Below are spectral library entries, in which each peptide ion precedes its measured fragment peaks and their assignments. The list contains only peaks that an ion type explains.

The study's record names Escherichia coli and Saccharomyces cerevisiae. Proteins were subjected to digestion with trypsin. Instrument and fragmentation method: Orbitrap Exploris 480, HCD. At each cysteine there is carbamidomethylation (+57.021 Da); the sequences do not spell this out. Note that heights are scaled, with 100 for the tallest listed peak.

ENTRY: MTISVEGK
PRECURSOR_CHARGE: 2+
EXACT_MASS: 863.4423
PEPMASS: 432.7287
(129.1022 23) (y1-H2O)
(147.1122 15) (y1)
(187.1082 20) (y2-NH3)
(187.1445 28) (internal-TI-CO)
(204.1340 70) (y2)
(205.1012 73) (a2)
(215.0850 32) (b2-H2O)
(215.1400 15) (internal-TI)
(233.0953 49) (b2)
(315.1656 29) (y3-H2O)
(328.1687 13) (b3-H2O)
(333.1750 62) (y3)
(519.2762 90) (y5)
(632.3619 100) (y6)
(733.4092 71) (y7)
Posterior probability: 99%

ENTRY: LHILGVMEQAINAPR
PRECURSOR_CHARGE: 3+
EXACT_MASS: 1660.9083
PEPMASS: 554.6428
(251.1515 43) (b2)
(343.2057 38) (y3)
(457.2544 44) (y4)
(570.3353 56) (y5)
(633.4042 100) (b6)
(641.3716 75) (y6)
(769.4314 36) (y7)
Posterior probability: 99%

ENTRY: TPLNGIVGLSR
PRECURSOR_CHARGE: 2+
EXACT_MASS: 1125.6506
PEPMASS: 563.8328
(171.1134 49) (a2)
(175.1194 19) (y1)
(199.1079 33) (b2)
(312.1899 18) (b3)
(432.2563 39) (y4)
(513.3093 30) (y10(2+))
(531.3229 46) (y5)
(701.4308 56) (y7)
(815.4778 100) (y8)
(928.5522 52) (y9)
Posterior probability: 99%

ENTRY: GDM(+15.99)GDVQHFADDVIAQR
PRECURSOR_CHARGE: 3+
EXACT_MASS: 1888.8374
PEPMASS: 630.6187
(120.0808 62) (imm F)
(173.0552 15) (b2)
(175.1193 34) (y1)
(205.0649 12) (internal-M(+15.99)G)
(256.0929 15) (b3-CH4SO)
(263.0692 16) (internal-DM(+15.99))
(320.0920 24) (b3)
(374.2146 71) (y3)
(487.2980 79) (y4)
(586.3747 33) (y5)
(641.8202 18) (y11-NH3(2+))
(699.8596 13) (y12(2+))
(701.3939 36) (y6)
(777.3683 14) (y14-NH3(2+))
(785.8849 73) (y14(2+))
(816.4248 54) (y7)
(859.4045 18) (y15(2+))
(887.4587 100) (y8)
(1034.5227 80) (y9)
(1171.5869 32) (y10)
Posterior probability: 99%